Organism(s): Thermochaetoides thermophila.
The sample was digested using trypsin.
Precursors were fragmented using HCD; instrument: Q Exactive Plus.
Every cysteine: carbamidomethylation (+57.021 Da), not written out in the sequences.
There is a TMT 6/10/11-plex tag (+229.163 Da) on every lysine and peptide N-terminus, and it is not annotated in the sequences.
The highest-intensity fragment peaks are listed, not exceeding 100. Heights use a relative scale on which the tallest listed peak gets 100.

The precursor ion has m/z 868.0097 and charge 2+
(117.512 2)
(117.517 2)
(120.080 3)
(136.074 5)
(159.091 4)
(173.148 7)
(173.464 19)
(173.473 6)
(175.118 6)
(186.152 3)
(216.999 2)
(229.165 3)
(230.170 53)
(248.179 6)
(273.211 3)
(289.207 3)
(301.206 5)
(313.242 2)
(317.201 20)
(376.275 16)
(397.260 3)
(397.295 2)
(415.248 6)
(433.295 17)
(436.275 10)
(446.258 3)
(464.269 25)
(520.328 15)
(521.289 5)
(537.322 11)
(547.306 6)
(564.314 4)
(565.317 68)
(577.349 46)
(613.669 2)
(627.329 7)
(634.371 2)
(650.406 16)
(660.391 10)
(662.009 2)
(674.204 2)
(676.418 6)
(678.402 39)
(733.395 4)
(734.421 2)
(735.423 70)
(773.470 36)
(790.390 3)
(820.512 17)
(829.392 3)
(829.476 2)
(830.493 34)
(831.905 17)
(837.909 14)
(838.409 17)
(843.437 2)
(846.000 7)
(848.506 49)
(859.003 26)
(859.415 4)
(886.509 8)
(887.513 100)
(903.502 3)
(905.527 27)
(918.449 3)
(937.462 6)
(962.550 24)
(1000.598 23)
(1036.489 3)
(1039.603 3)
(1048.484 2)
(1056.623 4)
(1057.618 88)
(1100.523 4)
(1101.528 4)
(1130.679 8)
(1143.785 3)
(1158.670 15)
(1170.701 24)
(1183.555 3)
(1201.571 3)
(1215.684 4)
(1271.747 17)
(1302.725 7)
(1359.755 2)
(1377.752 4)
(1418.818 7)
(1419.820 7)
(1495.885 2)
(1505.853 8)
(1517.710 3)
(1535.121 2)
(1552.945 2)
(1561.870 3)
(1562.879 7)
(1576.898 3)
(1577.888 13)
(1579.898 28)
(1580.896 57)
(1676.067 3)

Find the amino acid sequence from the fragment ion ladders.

The precursor is at m/z 868.0097, its charge is 2+, and its neutral mass is 1734.005 Da.

y series (read from the C-terminus; start 19.018, water plus a proton):
y1 376.275: +357.257 = K(+229.16)
y2 433.295: +57.020 = G
y3 520.328: +87.033 = S
y4 577.349: +57.021 = G
y5 676.418: +99.069 = V
y6 773.470: +97.052 = P
y7 830.493: +57.023 = G
y8 887.513: +57.020 = G
y9 1000.598: +113.085 = L/I
y10 1057.618: +57.020 = G
y11 1170.701: +113.083 = L/I
y12 1271.747: +101.046 = T
y13 1418.818: +147.071 = F
Subtracting the last y ion from MH+: 316.19 = S with the terminal +229.16

In the b series, reading runs from the N-terminus and begins at a proton (1.007):
b1 317.201: +316.194 = S with the terminal +229.16
b2 464.269: +147.068 = F
b3 565.317: +101.048 = T
b4 678.402: +113.085 = L/I
b5 735.423: +57.021 = G
b6 848.506: +113.083 = L/I
b7 905.527: +57.021 = G
b8 962.550: +57.023 = G
b10 1158.670: +196.120 = a gap that could be P + V
b11 1215.684: +57.014 = G
b12 1302.725: +87.041 = S
b13 1359.755: +57.030 = G
Interval from the last b ion to the full peptide (MH+ less H2O): 357.25 = K(+229.16)

The match is SFTIGIGGPVGSGK (calculated mass 1734.008 Da). Note that the steps do not separate L from I.

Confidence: very strong, 99%
Fragment assignments: [(376.275, "y1"), (433.295, "y2"), (520.328, "y3"), (577.349, "y4"), (676.418, "y5"), (773.470, "y6"), (830.493, "y7"), (887.513, "y8"), (1000.598, "y9"), (1057.618, "y10"), (1170.701, "y11"), (1271.747, "y12"), (1418.818, "y13"), (317.201, "b1"), (464.269, "b2"), (565.317, "b3"), (678.402, "b4"), (735.423, "b5"), (848.506, "b6"), (905.527, "b7"), (962.550, "b8"), (1158.670, "b10"), (1215.684, "b11"), (1302.725, "b12"), (1359.755, "b13"), (1039.603, "y10-H2O"), (446.258, "b2-H2O"), (547.306, "b3-H2O"), (660.391, "b4-H2O"), (289.207, "a1"), (436.275, "a2"), (537.322, "a3"), (650.406, "a4"), (820.512, "a6"), (1130.679, "a10"), (859.003, "p-H2O++"), (120.080, "F immonium"), (230.170, "intact tag"), (1419.820, "y13 isotope")]